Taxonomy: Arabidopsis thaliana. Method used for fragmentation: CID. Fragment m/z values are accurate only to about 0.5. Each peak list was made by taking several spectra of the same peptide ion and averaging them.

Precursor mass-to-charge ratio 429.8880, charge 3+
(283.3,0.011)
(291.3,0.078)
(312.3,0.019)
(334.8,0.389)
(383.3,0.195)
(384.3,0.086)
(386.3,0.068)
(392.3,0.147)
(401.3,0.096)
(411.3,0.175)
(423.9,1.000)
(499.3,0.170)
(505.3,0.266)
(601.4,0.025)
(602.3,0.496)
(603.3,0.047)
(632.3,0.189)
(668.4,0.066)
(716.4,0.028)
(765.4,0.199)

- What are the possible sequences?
  [iTRAQ4plex]-DVDGAYMTK[iTRAQ4plex]
Confidence: 99%

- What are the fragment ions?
  423.9 is p-H2O+++; 602.3 is b5+; 334.8 is y4-H2O++; 505.3 is y3-H2O+; 765.4 is b6+; 383.3 is b6++; 499.3 is b8++; 392.3 is y2+; 291.3 is y1+; 668.4 is y4-H2O+; 603.3 is b5+ isotope

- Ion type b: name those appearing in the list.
  b5, b6 and b8.